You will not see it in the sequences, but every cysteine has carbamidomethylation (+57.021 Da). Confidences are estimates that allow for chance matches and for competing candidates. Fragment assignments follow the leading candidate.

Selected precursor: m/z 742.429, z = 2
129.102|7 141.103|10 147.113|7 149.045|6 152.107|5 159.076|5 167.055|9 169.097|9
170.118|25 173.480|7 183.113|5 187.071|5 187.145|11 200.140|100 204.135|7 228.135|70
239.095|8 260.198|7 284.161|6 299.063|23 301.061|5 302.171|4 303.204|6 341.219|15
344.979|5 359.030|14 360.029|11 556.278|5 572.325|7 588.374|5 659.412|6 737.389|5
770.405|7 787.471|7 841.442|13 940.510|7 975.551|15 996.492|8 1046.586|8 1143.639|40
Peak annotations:
147.113 y1
204.135 y2
303.204 y3
588.374 y5
659.412 y6
787.471 y8
975.551 y10
1046.586 y11
1143.639 y12
572.325 y12^2
228.135 b2
341.219 b3
129.102 y1-H2O
737.389 b8-NH3
200.140 a2
141.103 internal PA-CO
159.076 internal AS
169.097 internal PA
First choice: NIIPASTGAAK[hydroxyisobutyryl]AVGK
Estimated probability: 0.90
Share of listed intensity explained: 63%
Bonds covered: 10 of 14
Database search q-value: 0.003
Order not shown by the fragments: N1-I2, S6-T7, G8-A9, K11-A12

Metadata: Source species: Mus musculus. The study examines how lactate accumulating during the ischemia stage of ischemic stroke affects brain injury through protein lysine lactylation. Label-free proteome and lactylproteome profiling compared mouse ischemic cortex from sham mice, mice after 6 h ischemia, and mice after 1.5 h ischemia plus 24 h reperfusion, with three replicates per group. The proteins underwent trypsin digestion. MS2 spectra: HCD, acquired on Q Exactive Plus.